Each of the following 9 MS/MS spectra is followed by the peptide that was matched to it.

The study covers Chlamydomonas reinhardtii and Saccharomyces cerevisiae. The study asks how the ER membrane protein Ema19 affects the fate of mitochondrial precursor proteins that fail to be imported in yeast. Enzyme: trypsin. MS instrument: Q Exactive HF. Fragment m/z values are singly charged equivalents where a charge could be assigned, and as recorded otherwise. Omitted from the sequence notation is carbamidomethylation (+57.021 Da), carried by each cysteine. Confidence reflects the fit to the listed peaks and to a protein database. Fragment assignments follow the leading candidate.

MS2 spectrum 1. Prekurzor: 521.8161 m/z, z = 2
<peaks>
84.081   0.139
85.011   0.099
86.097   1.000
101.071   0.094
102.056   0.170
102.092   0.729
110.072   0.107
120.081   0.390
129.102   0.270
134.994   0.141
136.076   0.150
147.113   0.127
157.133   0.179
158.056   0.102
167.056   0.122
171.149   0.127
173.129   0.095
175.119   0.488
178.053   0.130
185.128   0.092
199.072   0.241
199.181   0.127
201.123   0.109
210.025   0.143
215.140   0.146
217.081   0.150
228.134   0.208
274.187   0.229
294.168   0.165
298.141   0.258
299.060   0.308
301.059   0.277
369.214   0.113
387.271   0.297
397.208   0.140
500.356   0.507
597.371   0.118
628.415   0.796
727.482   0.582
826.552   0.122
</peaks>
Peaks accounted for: y1 at 175.119; y2 at 274.187; y3 at 387.271; y4 at 500.356; y5 at 628.415; y6 at 727.482; y7 at 826.552; b2 at 217.081; b2-H2O at 199.072; b3-H2O at 298.141; b4-H2O at 397.208; a1 at 102.056; int(VQ) at 228.134; L/I immonium at 86.097; Q immonium at 101.071
Candidate: ESVVQLLVR
How sure: 99%
Theoretical neutral mass: 1041.6182 Da; Share of listed intensity explained: 54%; Precursor neutral mass: 1041.618 Da; Residues whose order the peaks leave open: E1-S2

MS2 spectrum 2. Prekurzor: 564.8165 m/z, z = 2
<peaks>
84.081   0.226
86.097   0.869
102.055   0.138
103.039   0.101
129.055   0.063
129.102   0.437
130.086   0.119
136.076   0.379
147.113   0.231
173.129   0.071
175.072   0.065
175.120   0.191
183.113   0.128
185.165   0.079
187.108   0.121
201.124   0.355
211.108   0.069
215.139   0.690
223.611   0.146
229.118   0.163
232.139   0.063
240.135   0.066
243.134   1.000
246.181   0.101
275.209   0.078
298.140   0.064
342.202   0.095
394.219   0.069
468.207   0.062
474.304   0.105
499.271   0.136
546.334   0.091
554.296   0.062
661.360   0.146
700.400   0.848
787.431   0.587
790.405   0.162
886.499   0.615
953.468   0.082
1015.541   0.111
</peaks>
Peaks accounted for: y1 at 147.113; y2 at 275.209; y4 at 474.304; y6 at 700.400; y7 at 787.431; y7(2+) at 394.219; y8 at 886.499; y9 at 1015.541; b2 at 243.134; b3 at 342.202; y1-H2O at 129.102; y1-NH3 at 130.086; y9-H2O(2+) at 499.271; a2 at 215.139; int(VS) at 187.108; int(EV-CO) at 201.124; int(EV-H2O) at 211.108; int(EV) at 229.118; int(PEA) at 298.140; int(PEAQK) at 554.296; K-NH3 immonium at 84.081; L/I immonium at 86.097; E immonium at 102.055
Candidate: IEVSPEAQKK
How sure: 99%
Theoretical neutral mass: 1127.6186 Da; Share of listed intensity explained: 78%; Precursor neutral mass: 1127.618 Da; Residues whose order the peaks leave open: P5-E6, A7-Q8

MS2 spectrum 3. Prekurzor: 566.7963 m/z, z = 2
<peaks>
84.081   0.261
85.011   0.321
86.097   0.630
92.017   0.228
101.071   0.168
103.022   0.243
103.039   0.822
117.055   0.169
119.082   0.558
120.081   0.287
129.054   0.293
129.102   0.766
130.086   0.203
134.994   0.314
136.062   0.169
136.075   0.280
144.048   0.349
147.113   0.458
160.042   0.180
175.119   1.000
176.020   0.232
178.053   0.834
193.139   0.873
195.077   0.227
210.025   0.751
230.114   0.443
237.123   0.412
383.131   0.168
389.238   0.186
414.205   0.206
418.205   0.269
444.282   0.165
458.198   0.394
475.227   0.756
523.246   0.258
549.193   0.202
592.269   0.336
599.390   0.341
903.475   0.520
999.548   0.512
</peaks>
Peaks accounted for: y1 at 147.113; y3 at 389.238; y8 at 903.475; b2 at 230.114; y1-H2O at 129.102; y1-NH3 at 130.086; K-NH3 immonium at 84.081; L/I immonium at 86.097; Q immonium at 101.071
Candidate: TQNDATLLEK
How sure: 90%
Theoretical neutral mass: 1131.5772 Da; Share of listed intensity explained: 23%; Precursor neutral mass: 1131.578 Da; Residues whose order the peaks leave open: T1-Q2, N3-L7, L8-E9

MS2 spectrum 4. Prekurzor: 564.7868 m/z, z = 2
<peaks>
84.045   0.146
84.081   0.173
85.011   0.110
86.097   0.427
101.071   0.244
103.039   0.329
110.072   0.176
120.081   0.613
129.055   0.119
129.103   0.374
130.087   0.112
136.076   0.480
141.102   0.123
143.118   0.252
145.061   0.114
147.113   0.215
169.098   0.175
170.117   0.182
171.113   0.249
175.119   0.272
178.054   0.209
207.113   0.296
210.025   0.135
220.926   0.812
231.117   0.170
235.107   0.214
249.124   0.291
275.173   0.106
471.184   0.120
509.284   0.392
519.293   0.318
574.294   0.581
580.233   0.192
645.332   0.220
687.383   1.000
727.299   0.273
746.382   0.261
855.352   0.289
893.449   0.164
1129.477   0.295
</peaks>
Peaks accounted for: y1 at 147.113; y3 at 275.173; y5 at 509.284; y1-H2O at 129.103; y1-NH3 at 130.087; a2 at 249.124; E-H2O immonium at 84.045; K-NH3 immonium at 84.081; L/I immonium at 86.097; H immonium at 110.072; F immonium at 120.081
Candidate: EFTEIPHAGK
How sure: 90%
Theoretical neutral mass: 1127.5611 Da; Share of listed intensity explained: 27%; Precursor neutral mass: 1127.559 Da; Residues whose order the peaks leave open: E1-I5, P6-H7, A8-G9

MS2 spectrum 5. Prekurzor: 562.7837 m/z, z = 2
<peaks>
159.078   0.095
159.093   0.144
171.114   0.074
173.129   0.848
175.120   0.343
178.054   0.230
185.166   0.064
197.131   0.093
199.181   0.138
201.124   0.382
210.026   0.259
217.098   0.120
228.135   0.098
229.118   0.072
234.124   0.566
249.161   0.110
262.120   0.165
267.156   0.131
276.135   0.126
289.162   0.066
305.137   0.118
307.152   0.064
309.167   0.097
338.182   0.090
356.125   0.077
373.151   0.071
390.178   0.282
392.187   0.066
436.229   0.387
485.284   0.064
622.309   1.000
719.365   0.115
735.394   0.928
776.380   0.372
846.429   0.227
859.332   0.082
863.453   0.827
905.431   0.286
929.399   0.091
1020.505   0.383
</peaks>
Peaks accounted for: y1 at 175.120; y2 at 289.162; y3 at 436.229; y4 at 622.309; y5 at 735.394; y6 at 863.453; b2 at 262.120; b3 at 390.178; y6-NH3 at 846.429; b3-NH3 at 373.151; a2 at 234.124; int(FQ) at 276.135; W immonium at 159.093
Candidate: NFQLWFNR
How sure: 99%
Theoretical neutral mass: 1123.5563 Da; Share of listed intensity explained: 53%; Precursor neutral mass: 1123.553 Da; Residues whose order the peaks leave open: N1-F2

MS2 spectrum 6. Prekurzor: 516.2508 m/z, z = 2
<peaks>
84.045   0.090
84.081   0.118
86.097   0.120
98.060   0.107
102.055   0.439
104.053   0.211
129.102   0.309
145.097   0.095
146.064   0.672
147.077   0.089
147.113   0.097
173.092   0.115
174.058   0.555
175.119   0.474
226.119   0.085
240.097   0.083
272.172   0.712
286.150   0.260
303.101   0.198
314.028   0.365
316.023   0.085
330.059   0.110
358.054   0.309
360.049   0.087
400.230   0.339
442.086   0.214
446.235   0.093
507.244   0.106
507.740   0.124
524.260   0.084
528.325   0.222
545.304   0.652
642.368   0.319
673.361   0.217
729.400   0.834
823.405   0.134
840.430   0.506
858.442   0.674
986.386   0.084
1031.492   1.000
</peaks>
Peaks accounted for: y1 at 175.119; y2 at 272.172; y3 at 400.230; y4 at 528.325; y5 at 642.368; y6 at 729.400; y7 at 858.442; b1 at 174.058; b2 at 303.101; y7-H2O at 840.430; a1 at 146.064; precursor-H2O(2+) at 507.244; precursor-NH3(2+) at 507.740; precursor at 1031.492; int(QP) at 226.119; E-H2O immonium at 84.045; K-NH3 immonium at 84.081; E immonium at 102.055; M immonium at 104.053
Candidate: [+42.0106]-MESNKQPR
How sure: 99%
Theoretical neutral mass: 1030.4866 Da; Share of listed intensity explained: 67%; Precursor neutral mass: 1030.487 Da; Residues whose order the peaks leave open: none

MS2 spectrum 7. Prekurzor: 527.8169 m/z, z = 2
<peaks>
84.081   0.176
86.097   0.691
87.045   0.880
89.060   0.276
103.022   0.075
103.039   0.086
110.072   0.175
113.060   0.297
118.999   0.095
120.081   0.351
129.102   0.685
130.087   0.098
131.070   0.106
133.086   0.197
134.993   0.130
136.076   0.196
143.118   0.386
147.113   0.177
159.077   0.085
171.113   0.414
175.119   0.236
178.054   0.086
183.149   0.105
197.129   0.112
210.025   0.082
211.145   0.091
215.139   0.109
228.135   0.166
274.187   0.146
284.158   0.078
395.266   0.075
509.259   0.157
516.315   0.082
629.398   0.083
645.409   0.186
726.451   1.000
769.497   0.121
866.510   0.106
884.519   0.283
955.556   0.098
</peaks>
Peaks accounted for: y1 at 175.119; y2 at 274.187; y4 at 516.315; y5 at 629.398; y6 at 726.451; y8 at 884.519; y9 at 955.556; b2 at 171.113; b3 at 228.135; y8-H2O at 866.510; a2 at 143.118; int(GT) at 159.077; int(PL-CO) at 183.149; int(PL) at 211.145; L/I immonium at 86.097
Candidate: VAGTPLLEVR
How sure: 99%
Theoretical neutral mass: 1053.6182 Da; Share of listed intensity explained: 44%; Precursor neutral mass: 1053.619 Da; Residues whose order the peaks leave open: L7-E8

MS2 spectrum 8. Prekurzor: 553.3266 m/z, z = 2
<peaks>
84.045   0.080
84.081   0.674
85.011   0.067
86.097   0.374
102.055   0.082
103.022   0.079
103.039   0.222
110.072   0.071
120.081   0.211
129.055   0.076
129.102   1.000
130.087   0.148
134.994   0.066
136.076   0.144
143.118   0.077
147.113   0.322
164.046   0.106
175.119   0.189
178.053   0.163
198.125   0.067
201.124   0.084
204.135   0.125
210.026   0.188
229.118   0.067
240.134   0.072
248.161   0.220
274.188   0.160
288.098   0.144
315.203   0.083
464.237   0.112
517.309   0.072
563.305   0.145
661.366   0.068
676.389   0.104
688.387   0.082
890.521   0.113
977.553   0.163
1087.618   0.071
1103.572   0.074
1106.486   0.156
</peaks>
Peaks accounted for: y1 at 147.113; y2 at 248.161; y4 at 464.237; y5 at 563.305; y6 at 676.389; y8 at 890.521; y9 at 977.553; y1-H2O at 129.102; y1-NH3 at 130.087; b2-H2O at 198.125; E-H2O immonium at 84.045; K-NH3 immonium at 84.081; L/I immonium at 86.097; E immonium at 102.055
Candidate: KSTLIVSETK
How sure: 99%
Theoretical neutral mass: 1104.6390 Da; Share of listed intensity explained: 55%; Precursor neutral mass: 1104.639 Da; Residues whose order the peaks leave open: T3-L4, S7-E8

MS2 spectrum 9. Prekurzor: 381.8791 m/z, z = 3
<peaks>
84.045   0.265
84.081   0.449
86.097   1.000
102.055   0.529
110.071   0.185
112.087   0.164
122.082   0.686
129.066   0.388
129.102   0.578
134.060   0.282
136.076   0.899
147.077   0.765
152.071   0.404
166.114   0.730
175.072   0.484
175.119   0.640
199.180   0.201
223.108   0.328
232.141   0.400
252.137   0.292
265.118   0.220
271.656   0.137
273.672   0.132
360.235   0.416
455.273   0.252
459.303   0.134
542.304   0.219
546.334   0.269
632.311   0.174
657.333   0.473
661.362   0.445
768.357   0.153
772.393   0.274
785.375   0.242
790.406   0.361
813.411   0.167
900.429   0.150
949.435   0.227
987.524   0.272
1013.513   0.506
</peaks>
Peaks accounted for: y1 at 175.119; y2(2+) at 166.114; y4(2+) at 252.137; y5 at 632.311; b7 at 813.411; y7-NH3 at 900.429; y8-NH3 at 1013.513; a2 at 199.180; E-H2O immonium at 84.045; L/I immonium at 86.097; E immonium at 102.055; R-NH3 immonium at 112.087
Candidate: IIREEGDRR
How sure: 99%
Theoretical neutral mass: 1142.6156 Da; Share of listed intensity explained: 32%; Precursor neutral mass: 1142.615 Da; Residues whose order the peaks leave open: I1-E4, G6-D7